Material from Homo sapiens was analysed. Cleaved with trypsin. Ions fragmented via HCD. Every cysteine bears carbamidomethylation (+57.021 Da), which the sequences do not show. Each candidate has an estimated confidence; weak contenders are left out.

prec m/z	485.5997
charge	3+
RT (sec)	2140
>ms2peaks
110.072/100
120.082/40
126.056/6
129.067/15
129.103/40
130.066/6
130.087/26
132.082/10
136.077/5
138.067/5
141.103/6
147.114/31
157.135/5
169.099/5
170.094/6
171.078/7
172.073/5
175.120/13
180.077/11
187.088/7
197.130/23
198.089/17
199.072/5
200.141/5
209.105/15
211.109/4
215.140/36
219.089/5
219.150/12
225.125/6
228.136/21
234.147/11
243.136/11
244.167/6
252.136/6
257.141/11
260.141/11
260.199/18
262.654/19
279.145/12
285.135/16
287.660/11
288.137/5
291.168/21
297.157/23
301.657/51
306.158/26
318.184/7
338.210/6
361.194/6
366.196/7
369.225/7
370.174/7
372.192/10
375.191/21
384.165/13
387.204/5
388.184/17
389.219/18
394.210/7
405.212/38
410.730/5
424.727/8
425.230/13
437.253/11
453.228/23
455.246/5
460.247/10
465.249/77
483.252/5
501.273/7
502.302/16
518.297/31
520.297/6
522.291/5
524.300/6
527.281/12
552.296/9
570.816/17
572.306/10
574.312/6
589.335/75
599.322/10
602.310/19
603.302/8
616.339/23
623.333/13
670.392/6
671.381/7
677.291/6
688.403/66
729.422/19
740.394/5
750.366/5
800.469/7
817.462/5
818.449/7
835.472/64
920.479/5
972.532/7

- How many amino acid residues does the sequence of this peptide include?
  It contains 14 residues.

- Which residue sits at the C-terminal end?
  K, lysine.

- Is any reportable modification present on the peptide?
  No modifications to list.

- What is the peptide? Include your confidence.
  QSVPAHFVALNGSK
Match probability: 99%
Lower-ranked matches: none close

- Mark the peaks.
  110.07 -> imm(H), 120.08 -> imm(F), 129.10 -> y1-H2O, 130.09 -> y1-NH3, 141.10 -> internal-PA-CO, 147.11 -> y1, 169.10 -> internal-PA, 172.07 -> internal-NG, 197.13 -> internal-VP, 198.09 -> b2-H2O, 199.07 -> b2-NH3, 200.14 -> internal-LN-CO, 209.11 -> internal-AH, 228.14 -> internal-LN, 234.15 -> y2, 257.14 -> internal-HF-CO, 285.14 -> internal-HF, 291.17 -> y3, 297.16 -> b3-H2O, 301.66 -> b6-H2O^2, 306.16 -> internal-PAH, 318.18 -> internal-FVA, 372.19 -> internal-LNGS, 375.19 -> b7-H2O^2, 387.20 -> y4-H2O, 388.18 -> y4-NH3, 394.21 -> b4-H2O, 405.21 -> y4, 424.73 -> b8-H2O^2, 453.23 -> internal-PAHF, 455.25 -> internal-AHFV, 460.25 -> b9-H2O^2, 465.25 -> b5-H2O, 501.27 -> y5-NH3, 518.30 -> y5, 522.29 -> y10^2, 552.30 -> internal-PAHFV, 570.82 -> y11^2, 572.31 -> y6-NH3, 589.34 -> y6, 602.31 -> b6-H2O, 623.33 -> internal-PAHFVA, 670.39 -> y7-H2O, 671.38 -> y7-NH3, 688.40 -> y7, 750.37 -> b7-NH3, 817.46 -> y8-H2O, 818.45 -> y8-NH3, 835.47 -> y8, 972.53 -> y9

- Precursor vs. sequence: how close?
  Calculation gives m/z 485.5965, hence an error of +6.5 ppm.

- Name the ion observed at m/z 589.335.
  Assignment for m/z 589.335: y6, i.e. the last 6 residues (ALNGSK), charge 1+.